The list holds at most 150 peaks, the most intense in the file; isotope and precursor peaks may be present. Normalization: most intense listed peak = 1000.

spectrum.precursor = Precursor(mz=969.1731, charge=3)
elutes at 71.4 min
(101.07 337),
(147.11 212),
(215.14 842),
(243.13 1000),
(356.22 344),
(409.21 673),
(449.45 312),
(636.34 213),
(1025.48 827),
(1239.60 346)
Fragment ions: y1 at 147.11, y3 at 409.21, y6 at 636.34, y9 at 1025.48, y11 at 1239.60, b2 at 243.13, b3 at 356.22, a2 at 215.14, Imm-Q at 101.07
Rank 1: LELTQPASVSVALGQTATITC[Carbamidomethyl]QGGIFDK (confidence 0.90)
Modifications: carbamidomethylation on C21
Calculated mass: 2904.4903 Da
Precursor mass error: +2.5 ppm
Explained intensity: 94%
Observed mass: 2904.497 Da
Termini: one end was not made by the enzyme

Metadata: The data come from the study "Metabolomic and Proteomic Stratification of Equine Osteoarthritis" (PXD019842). Organism(s): Equus caballus. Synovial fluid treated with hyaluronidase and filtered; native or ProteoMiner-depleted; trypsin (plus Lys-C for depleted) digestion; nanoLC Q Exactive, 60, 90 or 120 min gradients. Conditions of this sample: material: synovial fluid; extract: ProteoMiner depleted. Digest: trypsin. For these measurements the instrument was Q Exactive.